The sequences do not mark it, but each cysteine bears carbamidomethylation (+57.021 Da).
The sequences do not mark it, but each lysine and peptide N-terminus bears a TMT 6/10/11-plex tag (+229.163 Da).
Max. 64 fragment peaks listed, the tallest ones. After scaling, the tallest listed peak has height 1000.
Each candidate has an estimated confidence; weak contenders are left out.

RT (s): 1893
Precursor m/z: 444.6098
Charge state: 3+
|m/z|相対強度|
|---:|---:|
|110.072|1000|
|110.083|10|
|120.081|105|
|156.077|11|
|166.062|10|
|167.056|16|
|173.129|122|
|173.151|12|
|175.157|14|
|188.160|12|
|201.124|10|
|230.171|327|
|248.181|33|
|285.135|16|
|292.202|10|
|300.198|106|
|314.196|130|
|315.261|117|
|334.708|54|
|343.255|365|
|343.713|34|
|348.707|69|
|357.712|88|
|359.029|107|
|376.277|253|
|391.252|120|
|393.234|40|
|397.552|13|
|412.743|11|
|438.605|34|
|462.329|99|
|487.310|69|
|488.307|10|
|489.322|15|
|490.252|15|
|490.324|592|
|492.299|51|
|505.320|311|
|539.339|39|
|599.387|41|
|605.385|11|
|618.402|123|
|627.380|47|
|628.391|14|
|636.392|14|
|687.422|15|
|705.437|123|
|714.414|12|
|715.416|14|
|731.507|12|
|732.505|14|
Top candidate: LFHSLEK
Certainty: 0.99
Modified residues: only the fixed ones; Formula: C57[13C]8H104N12[15N]2O15; Precursor mass error: +4.6 ppm; Cleavages seen: 6 of 6; Protein: Protein Hook homolog 3 (HOOK3, Q86VS8); Position in protein: 643-649; Neutral mass: 1330.808 Da
Peak annotations: 110.072 (imm. H), 490.324 (b2), 343.255 (b1), 230.171 (tag ion), 505.320 (y2), 376.277 (y1), 314.196 (b3^2), 705.437 (y4), 618.402 (y3), 173.129 (internal SL-CO), 315.261 (a1), 120.081 (imm. F), 462.329 (a2), 357.712 (b4^2), 487.310 (y2-H2O), 348.707 (b4-H2O^2), 627.380 (b3), 599.387 (a3), 438.605 (parent-H2O^3), 285.135 (internal FH), 687.422 (y4-H2O), 714.414 (b4), 412.743 (y5-H2O^2), 201.124 (internal SL)

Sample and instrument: The sample was obtained from Homo sapiens. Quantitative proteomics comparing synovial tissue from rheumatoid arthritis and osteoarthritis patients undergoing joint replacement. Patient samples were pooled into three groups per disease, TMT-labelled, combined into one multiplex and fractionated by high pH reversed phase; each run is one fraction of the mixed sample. Sample conditions: run type: fraction series; material: synovial tissue; mixed groups: rheumatoid arthritis pools and osteoarthritis pools; extract: high pH reversed-phase peptide fraction. Protein cleavage by trypsin. Spectra were acquired by HCD fragmentation; the instrument was Q Exactive.